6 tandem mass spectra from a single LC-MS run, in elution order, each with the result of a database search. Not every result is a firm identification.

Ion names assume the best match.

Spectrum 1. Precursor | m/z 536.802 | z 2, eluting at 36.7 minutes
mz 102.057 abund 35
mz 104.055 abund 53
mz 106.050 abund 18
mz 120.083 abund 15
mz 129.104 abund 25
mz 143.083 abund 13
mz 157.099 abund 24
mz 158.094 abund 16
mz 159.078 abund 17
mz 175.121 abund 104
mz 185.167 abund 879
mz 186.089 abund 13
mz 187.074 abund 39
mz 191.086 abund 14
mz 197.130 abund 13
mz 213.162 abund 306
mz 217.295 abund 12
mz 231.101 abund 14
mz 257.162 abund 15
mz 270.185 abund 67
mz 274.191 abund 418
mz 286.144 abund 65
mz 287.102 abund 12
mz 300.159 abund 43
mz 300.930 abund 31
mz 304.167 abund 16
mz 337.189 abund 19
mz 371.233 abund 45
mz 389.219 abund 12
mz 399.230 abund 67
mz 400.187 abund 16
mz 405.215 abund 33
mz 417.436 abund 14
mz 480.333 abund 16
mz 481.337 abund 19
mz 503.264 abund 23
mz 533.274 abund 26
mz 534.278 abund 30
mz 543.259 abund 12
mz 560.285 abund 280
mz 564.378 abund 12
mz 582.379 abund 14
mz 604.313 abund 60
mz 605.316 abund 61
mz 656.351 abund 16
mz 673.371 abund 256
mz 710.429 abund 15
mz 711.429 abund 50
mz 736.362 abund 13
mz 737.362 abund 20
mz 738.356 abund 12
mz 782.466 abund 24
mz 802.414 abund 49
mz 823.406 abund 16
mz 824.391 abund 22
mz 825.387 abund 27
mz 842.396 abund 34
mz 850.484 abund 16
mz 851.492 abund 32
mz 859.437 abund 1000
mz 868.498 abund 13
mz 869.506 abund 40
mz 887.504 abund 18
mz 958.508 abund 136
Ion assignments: 175.121 is y(1) +R; 274.191 is y(2) +V; 389.219 is y(3) +D; 503.264 is y(4) +N; 560.285 is y(5) +G; 673.371 is y(6) +I; 337.189 is y(6)^2; 802.414 is y(7) +E; 859.437 is y(8) +G; 958.508 is y(9) +V; 213.162 is b(2) +IV; 270.185 is b(3) +G; 399.230 is b(4) +E; 158.094 is y(1)-NH3; 257.162 is y(2)-NH3; 543.259 is y(5)-NH3; 656.351 is y(6)-NH3; 185.167 is a(2); 371.233 is a(4); 129.104 is int(VG-CO); 157.099 is int(VG); 159.078 is int(GE-CO); 187.074 is int(GE); 286.144 is int(VGE); 287.102 is int(GND); 300.159 is int(GEI); 400.187 is int(IGND); 102.057 is imm E
Candidates, best first:
* IVGEIGNDVR as its M+1 isotope, 0.99
Modifications: none | Chemical formula: C45H78N14O16 | Share of listed intensity explained: 83% | Bonds covered: 9 of 9 | Species: Leuconostoc gasicomitatum | Stretches of unproven order: none

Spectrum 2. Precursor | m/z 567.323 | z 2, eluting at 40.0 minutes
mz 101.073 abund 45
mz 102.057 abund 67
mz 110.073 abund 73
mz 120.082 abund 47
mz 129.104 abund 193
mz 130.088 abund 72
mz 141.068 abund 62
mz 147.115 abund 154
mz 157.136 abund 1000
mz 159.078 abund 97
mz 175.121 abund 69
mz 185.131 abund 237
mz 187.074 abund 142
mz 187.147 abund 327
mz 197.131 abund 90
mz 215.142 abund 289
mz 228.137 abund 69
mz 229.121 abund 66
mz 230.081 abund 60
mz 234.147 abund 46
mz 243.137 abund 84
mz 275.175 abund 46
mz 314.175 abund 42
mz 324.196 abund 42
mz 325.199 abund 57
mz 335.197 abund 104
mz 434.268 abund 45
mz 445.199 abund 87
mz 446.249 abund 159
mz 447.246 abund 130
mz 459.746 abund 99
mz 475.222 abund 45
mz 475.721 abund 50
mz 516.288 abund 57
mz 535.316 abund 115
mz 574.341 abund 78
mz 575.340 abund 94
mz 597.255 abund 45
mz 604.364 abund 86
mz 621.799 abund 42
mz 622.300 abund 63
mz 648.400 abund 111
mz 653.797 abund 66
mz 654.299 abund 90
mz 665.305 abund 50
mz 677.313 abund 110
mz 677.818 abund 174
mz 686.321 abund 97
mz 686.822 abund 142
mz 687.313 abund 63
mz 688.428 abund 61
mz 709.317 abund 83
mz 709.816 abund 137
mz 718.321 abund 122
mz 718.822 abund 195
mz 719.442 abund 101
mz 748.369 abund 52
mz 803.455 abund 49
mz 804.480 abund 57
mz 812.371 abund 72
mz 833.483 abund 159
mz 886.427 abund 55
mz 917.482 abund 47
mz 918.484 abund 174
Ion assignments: 147.115 is y(1) +K; 234.147 is y(2) +S; 335.197 is y(3) +T; 434.268 is y(4) +V; 535.316 is y(5) +T; 648.400 is y(6) +L; 719.442 is y(7) +A; 833.483 is y(8) +N; 187.074 is b(2) +GE; 129.104 is y(1)-H2O; 130.088 is y(1)-NH3; 159.078 is a(2); 102.057 is imm E
Candidates, best first:
* GEINALTVTSK as its M+1 isotope, 0.99
Modifications: none | Chemical formula: C48H85N13O18 | Share of listed intensity explained: 20% | Bonds covered: 9 of 10 | Stretches of unproven order: G1-E2

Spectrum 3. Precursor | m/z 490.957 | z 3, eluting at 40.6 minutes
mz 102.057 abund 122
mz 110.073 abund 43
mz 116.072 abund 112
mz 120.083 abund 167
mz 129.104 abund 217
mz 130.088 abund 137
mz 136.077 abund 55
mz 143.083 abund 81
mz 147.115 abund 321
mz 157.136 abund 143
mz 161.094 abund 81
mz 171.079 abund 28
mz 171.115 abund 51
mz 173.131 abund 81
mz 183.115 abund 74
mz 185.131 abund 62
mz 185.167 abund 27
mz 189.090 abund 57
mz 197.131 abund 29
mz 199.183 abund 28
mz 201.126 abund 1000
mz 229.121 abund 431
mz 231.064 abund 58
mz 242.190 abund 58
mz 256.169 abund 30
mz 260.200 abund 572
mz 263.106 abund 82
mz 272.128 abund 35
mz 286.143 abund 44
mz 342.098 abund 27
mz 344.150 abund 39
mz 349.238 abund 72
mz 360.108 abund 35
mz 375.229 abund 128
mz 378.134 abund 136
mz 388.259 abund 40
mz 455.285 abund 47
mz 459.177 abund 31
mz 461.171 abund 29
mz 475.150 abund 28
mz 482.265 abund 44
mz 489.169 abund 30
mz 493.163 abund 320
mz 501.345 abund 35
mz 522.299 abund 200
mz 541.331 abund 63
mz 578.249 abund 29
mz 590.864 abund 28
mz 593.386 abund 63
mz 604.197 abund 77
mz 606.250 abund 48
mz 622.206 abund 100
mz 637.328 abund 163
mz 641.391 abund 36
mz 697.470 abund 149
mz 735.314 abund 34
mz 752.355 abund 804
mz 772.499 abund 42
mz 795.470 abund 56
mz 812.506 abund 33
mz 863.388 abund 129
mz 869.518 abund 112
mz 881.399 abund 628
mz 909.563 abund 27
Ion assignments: 147.115 is y(1) +K; 260.200 is y(2) +I; 772.499 is y(7); 909.563 is y(8) +H; 455.285 is y(8)^2; 541.331 is y(10)^2 +TA; 590.864 is y(11)^2 +V; 641.391 is y(12)^2 +T; 189.090 is b(2) +ST; 129.104 is y(1)-H2O; 130.088 is y(1)-NH3; 242.190 is y(2)-H2O; 171.079 is b(2)-H2O; 272.128 is b(3)-H2O; 161.094 is a(2); 110.073 is imm H
Candidates, best first:
* STTVTAHTNIALIK as its M+1 isotope, 0.99
Modifications: none | Chemical formula: C64H112N18O21 | Share of listed intensity explained: 22% | Bonds covered: 7 of 13 | Stretches of unproven order: S1-T2, T5-A6, T8-L12

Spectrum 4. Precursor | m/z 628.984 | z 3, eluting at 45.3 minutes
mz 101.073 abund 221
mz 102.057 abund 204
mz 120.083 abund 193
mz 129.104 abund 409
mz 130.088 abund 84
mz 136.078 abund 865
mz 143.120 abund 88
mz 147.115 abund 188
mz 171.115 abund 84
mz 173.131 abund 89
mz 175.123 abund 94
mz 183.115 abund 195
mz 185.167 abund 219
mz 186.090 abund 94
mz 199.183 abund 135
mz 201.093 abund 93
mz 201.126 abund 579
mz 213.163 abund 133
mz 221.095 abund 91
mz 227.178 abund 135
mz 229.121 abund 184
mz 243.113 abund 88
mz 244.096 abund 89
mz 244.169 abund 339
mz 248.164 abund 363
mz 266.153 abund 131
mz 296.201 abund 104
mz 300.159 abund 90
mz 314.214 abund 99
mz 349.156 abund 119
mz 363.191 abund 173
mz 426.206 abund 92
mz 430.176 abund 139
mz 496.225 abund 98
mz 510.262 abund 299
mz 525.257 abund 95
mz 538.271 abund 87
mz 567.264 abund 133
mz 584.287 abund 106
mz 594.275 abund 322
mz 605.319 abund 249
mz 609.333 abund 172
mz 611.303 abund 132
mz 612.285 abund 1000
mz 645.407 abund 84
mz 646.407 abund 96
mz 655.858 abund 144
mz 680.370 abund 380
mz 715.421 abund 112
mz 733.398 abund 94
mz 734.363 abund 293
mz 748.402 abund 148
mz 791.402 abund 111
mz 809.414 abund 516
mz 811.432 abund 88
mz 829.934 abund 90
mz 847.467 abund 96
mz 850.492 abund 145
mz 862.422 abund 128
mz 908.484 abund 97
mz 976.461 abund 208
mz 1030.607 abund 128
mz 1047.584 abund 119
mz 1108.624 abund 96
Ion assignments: 147.115 is y(1) +K; 248.164 is y(2) +T; 363.191 is y(3) +D; 510.262 is y(4) +F; 609.333 is y(5) +V; 680.370 is y(6) +A; 809.414 is y(7) +E; 908.484 is y(8) +V; 734.363 is b(6); 862.422 is b(7) +Q; 976.461 is b(8) +N; 538.271 is b(9)^2 +V; 129.104 is y(1)-H2O; 130.088 is y(1)-NH3; 791.402 is y(7)-H2O; 594.275 is b(10)-NH3^2; 300.159 is int(VEA); 349.156 is int(YNA); 101.073 is imm Q; 102.057 is imm E; 120.083 is imm F; 136.078 is imm Y
Candidates, best first:
* KQYNAEQNVEAVFDTK as its M+1 isotope, 0.99
Modifications: none | Chemical formula: C82H126N22O29 | Share of listed intensity explained: 46% | Bonds covered: 10 of 15 | Stretches of unproven order: K1-E6

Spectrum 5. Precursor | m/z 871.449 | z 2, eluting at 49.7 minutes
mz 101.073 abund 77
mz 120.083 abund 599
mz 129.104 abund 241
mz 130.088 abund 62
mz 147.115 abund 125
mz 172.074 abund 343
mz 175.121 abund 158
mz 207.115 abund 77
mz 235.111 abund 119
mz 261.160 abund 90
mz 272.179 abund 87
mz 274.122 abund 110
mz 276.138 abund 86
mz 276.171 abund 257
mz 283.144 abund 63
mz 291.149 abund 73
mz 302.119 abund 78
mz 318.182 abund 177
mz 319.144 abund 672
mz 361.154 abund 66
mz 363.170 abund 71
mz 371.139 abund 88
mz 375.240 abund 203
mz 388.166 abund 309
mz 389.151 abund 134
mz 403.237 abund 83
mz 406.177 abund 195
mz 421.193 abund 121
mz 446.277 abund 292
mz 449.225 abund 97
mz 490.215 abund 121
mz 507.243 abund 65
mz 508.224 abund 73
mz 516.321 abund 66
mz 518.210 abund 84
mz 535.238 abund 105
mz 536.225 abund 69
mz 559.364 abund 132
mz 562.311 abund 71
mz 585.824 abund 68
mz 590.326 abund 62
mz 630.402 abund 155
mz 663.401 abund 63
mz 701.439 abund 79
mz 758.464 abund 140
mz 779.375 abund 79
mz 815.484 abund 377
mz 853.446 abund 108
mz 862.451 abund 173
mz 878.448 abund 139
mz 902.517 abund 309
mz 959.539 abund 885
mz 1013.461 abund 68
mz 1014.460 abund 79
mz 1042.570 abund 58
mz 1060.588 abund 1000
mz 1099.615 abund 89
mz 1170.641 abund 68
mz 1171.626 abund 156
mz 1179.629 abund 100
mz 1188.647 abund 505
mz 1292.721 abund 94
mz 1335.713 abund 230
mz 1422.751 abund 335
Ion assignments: 175.121 is y(1) +R; 276.171 is y(2) +T; 375.240 is y(3) +V; 446.277 is y(4) +A; 559.364 is y(5) +L; 630.402 is y(6) +A; 701.439 is y(7) +A; 758.464 is y(8) +G; 815.484 is y(9) +G; 902.517 is y(10) +S; 959.539 is y(11) +G; 1060.588 is y(12) +T; 1188.647 is y(13) +Q; 1335.713 is y(14) +F; 1422.751 is y(15) +S; 172.074 is b(2) +NG; 319.144 is b(3) +F; 406.177 is b(4) +S; 1042.570 is y(12)-H2O; 1170.641 is y(13)-H2O; 1171.626 is y(13)-NH3; 585.824 is y(13)-H2O^2; 302.119 is b(3)-NH3; 388.166 is b(4)-H2O; 389.151 is b(4)-NH3; 535.238 is b(5)-H2O; 536.225 is b(5)-NH3; 291.149 is a(3); 207.115 is int(FS-CO); 235.111 is int(FS); 276.138 is int(FQ); 363.170 is int(SFQ); 101.073 is imm Q; 120.083 is imm F
Candidates, best first:
* NGFSFQTGSGGAALAVTR as its M+1 isotope, 0.99
Modifications: none | Chemical formula: C75H117N23O25 | Share of listed intensity explained: 74% | Bonds covered: 16 of 17 | Stretches of unproven order: N1-G2

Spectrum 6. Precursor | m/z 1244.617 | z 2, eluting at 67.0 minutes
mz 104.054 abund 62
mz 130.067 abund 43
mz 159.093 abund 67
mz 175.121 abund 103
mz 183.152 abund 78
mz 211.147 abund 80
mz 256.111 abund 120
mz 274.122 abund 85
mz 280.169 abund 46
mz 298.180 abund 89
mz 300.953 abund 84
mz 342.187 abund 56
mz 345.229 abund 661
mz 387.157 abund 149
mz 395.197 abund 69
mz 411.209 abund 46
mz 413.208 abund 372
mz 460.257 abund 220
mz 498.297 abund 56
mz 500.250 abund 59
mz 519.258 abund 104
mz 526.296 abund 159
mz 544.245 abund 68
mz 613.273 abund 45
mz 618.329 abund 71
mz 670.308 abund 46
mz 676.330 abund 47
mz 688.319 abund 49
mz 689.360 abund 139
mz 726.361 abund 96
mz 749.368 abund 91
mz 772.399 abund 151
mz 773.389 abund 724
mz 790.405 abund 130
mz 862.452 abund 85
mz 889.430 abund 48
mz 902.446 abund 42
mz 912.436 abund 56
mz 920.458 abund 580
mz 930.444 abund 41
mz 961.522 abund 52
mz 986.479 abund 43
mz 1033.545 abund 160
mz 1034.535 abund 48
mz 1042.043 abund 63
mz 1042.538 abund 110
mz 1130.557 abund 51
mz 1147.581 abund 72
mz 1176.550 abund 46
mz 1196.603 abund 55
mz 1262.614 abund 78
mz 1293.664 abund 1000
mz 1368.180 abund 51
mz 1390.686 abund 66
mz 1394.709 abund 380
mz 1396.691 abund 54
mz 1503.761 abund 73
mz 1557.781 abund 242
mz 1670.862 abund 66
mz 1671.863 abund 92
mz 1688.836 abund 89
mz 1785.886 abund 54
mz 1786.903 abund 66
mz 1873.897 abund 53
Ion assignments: 175.121 is y(1) +R; 345.229 is y(3) +GL; 460.257 is y(4) +N(deam); 676.330 is y(6) +SE; 773.389 is y(7) +P; 920.458 is y(8) +F; 1033.545 is y(9) +I; 1196.603 is y(10) +Y; 1293.664 is y(11) +P; 1394.709 is y(12) +T; 1557.781 is y(13) +Y; 1670.862 is y(14) +L; 1785.886 is y(15) +D; 1042.043 is y(18)^2 +PLS; 274.122 is b(2) +WS; 930.444 is b(8); 902.446 is y(8)-H2O; 256.111 is b(2)-H2O; 387.157 is b(3)-H2O; 912.436 is b(8)-H2O; 1176.550 is b(10)-H2O; 183.152 is int(PL-CO); 211.147 is int(PL); 280.169 is int(PLS-H2O); 298.180 is int(PLS); 342.187 is int(MPL); 413.208 is int(PLSD); 526.296 is int(PLSDL); 689.360 is int(PLSDLY); 104.054 is imm M; 159.093 is imm W; 1042.538 is y(18)^2 13C; 1671.863 is y(14) 13C; 1786.903 is y(15) 13C
Candidates, best first:
* WSMPLSDLYTPYIFPSEN(deam)GLR as its M+1 isotope, 0.65

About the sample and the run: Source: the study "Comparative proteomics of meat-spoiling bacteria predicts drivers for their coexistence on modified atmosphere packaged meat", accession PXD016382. Conditions of this sample: material: bacterial cells; medium: meat simulation medium; time: exponential growth phase. Protease: trypsin. The instrument was Q Exactive HF-X, and the fragmentation method was HCD.